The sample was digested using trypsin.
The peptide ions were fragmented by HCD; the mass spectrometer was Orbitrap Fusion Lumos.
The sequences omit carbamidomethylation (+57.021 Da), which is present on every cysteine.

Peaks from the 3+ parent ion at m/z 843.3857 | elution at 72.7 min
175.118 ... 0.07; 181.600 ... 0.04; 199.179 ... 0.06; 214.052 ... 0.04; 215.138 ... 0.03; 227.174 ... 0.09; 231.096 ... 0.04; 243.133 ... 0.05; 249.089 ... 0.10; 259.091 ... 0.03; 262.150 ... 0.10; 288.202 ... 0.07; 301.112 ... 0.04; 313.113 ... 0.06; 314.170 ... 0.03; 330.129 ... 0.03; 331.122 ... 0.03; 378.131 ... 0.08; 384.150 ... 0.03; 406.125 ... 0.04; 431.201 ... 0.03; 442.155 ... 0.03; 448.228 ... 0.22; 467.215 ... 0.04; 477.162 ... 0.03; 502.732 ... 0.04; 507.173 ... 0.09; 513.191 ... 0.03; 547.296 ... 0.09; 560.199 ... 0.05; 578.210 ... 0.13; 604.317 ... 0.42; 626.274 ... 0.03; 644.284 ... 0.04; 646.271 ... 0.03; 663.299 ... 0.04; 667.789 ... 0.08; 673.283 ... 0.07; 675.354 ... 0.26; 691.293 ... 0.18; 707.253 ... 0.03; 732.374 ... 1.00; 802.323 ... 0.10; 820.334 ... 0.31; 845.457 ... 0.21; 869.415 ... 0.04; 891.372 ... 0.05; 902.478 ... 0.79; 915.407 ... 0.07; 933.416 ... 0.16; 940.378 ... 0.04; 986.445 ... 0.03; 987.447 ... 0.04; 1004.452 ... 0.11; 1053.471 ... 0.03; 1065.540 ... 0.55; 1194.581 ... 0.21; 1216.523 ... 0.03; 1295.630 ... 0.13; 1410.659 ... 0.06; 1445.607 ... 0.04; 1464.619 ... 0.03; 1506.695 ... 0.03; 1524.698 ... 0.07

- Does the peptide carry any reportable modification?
  Modified: yes (oxidation on M2 and deamidation on Q13).

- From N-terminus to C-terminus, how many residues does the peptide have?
  Residue count: 23.

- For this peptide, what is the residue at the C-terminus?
  It is arginine (R).

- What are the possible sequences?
  TM[+15.9949]EEALELANDTQ[+0.9840]YGLGAGVWSR, very strong, 99%

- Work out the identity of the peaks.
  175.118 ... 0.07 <y1>; 181.600 ... 0.04 <n/a>; 199.179 ... 0.06 <n/a>; 214.052 ... 0.04 <n/a>; 215.138 ... 0.03 <int. LE-28>; 227.174 ... 0.09 <n/a>; 231.096 ... 0.04 <int. TQ[+0.9840]>; 243.133 ... 0.05 <int. LE>; 249.089 ... 0.10 <b2>; 259.091 ... 0.03 <int. EE>; 262.150 ... 0.10 <y2>; 288.202 ... 0.07 <n/a>; 301.112 ... 0.04 <int. AND>; 313.113 ... 0.06 <int. NDT-18>; 314.170 ... 0.03 <int. EAL>; 330.129 ... 0.03 <int. EEA>; 331.122 ... 0.03 <int. NDT>; 378.131 ... 0.08 <b3>; 384.150 ... 0.03 <n/a>; 406.125 ... 0.04 <int. M[+15.9949]EE>; 431.201 ... 0.03 <y3-17>; 442.155 ... 0.03 <n/a>; 448.228 ... 0.22 <y3>; 467.215 ... 0.04 <n/a>; 477.162 ... 0.03 <int. M[+15.9949]EEA>; 502.732 ... 0.04 <n/a>; 507.173 ... 0.09 <b4>; 513.191 ... 0.03 <n/a>; 547.296 ... 0.09 <y4>; 560.199 ... 0.05 <b5-18>; 578.210 ... 0.13 <b5>; 604.317 ... 0.42 <y5>; 626.274 ... 0.03 <n/a>; 644.284 ... 0.04 <n/a>; 646.271 ... 0.03 <n/a>; 663.299 ... 0.04 <a6>; 667.789 ... 0.08 <n/a>; 673.283 ... 0.07 <b6-18>; 675.354 ... 0.26 <y6>; 691.293 ... 0.18 <b6>; 707.253 ... 0.03 <n/a>; 732.374 ... 1.00 <y7>; 802.323 ... 0.10 <b7-18>; 820.334 ... 0.31 <b7>; 845.457 ... 0.21 <y8>; 869.415 ... 0.04 <b8-64>; 891.372 ... 0.05 <n/a>; 902.478 ... 0.79 <y9>; 915.407 ... 0.07 <b8-18>; 933.416 ... 0.16 <b8>; 940.378 ... 0.04 <n/a>; 986.445 ... 0.03 <b9-18>; 987.447 ... 0.04 <b9-18 isotope>; 1004.452 ... 0.11 <b9>; 1053.471 ... 0.03 <n/a>; 1065.540 ... 0.55 <y10>; 1194.581 ... 0.21 <y11>; 1216.523 ... 0.03 <n/a>; 1295.630 ... 0.13 <y12>; 1410.659 ... 0.06 <y13>; 1445.607 ... 0.04 <b13-18>; 1464.619 ... 0.03 <n/a>; 1506.695 ... 0.03 <y14-18>; 1524.698 ... 0.07 <y14>